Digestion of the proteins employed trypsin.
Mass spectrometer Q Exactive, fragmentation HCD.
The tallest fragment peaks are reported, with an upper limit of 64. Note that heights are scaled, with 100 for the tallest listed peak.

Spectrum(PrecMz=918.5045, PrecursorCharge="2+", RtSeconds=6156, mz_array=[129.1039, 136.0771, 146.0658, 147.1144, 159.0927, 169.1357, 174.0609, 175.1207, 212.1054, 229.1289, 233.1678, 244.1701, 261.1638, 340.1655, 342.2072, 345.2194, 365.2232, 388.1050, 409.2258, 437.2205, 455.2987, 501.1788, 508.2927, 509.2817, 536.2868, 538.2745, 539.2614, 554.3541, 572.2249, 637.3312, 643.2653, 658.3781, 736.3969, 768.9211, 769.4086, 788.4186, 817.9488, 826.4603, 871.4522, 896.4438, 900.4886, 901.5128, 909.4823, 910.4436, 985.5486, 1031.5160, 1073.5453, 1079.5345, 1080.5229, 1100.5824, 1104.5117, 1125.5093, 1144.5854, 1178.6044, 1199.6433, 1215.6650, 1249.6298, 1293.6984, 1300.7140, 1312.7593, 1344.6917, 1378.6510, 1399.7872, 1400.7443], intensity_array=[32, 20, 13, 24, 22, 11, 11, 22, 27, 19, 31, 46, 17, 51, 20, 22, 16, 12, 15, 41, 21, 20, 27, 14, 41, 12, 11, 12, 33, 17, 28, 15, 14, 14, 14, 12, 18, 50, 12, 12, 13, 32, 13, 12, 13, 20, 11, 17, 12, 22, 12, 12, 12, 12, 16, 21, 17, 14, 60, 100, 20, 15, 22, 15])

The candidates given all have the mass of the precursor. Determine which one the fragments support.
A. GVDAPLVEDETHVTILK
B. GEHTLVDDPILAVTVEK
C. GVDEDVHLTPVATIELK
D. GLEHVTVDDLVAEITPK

The answer is D, GLEHVTVDDLVAEITPK. How many b and y ions does each candidate match? 2 for A, 4 for B, 1 for C and 17 for D.

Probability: 0.99
Peak identities: y1-H2O = 129.1039; y1 = 147.1144; y2 = 244.1701; y3 = 345.2194; b4 = 437.2205; b5 = 536.2868; b6 = 637.3312; y6 = 658.3781; b7 = 736.3969; y14^2 = 768.9211; precursor-H2O^2 = 909.4823; y9 = 985.5486; b10 = 1079.5345; y10 = 1100.5824; b11 = 1178.6044; y11 = 1199.6433; b12 = 1249.6298; y12 = 1300.7140; y13 = 1399.7872